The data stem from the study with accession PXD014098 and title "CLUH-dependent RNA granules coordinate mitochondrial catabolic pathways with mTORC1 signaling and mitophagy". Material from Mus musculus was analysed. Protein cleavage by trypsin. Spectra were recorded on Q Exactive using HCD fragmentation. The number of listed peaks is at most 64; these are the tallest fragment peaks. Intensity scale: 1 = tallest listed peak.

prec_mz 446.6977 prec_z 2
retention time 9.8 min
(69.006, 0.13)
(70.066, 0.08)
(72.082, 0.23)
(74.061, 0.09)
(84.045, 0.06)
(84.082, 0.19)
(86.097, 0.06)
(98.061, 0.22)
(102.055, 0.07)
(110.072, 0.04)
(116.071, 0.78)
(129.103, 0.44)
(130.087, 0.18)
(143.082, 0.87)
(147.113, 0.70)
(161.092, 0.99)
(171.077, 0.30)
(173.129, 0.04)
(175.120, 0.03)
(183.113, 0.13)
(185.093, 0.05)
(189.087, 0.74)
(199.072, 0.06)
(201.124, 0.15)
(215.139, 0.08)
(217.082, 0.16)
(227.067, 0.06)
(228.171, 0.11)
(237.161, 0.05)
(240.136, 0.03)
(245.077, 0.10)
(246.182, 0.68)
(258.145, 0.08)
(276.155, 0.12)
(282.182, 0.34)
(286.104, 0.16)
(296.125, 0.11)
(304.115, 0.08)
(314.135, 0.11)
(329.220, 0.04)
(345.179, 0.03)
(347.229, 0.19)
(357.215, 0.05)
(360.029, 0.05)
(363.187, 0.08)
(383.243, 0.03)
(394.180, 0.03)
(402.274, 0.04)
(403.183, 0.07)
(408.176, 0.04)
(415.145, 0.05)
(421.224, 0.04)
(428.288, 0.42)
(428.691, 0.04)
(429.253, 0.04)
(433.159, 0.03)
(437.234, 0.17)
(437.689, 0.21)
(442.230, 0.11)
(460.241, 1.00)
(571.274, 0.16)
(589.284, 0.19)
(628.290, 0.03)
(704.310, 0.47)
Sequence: STDEPSEK
Reliability: 0.99
Theoretical neutral mass: 891.3822 Da
Precursor error: -1.5 ppm
Share of listed intensity explained: 57%
Cleavages seen: 7 of 7
Protein match: Fructose-1,6-bisphosphatase 1 (Fbp1, Q9QXD6)
Residues: 144-151
Observed mass: 891.381 Da
Fragment annotation: 460.241 -> y(4) | 161.092 -> a(2) | 189.087 -> b(2) | 147.113 -> y(1) | 704.310 -> y(6) | 129.103 -> y(1)-H2O | 171.077 -> b(2)-H2O | 84.082 -> imm. K-NH3 | 589.284 -> y(5) | 130.087 -> y(1)-NH3 | 286.104 -> b(3)-H2O | 217.082 -> int TD | 571.274 -> y(5)-H2O | 276.155 -> y(2) | 296.125 -> int EPS-H2O | 314.135 -> int EPS | 442.230 -> y(4)-H2O | 245.077 -> int DE | 74.061 -> imm. T | 70.066 -> imm. P | 258.145 -> y(2)-H2O | 304.115 -> b(3) | 363.187 -> y(3) | 102.055 -> imm. E | 403.183 -> y(7)++ | 84.045 -> imm. E-H2O | 199.072 -> int TD-H2O | 227.067 -> int DE-H2O | 415.145 -> b(4)-H2O | 185.093 -> int PS | 394.180 -> y(7)-H2O++ | 433.159 -> b(4) | 345.179 -> y(3)-H2O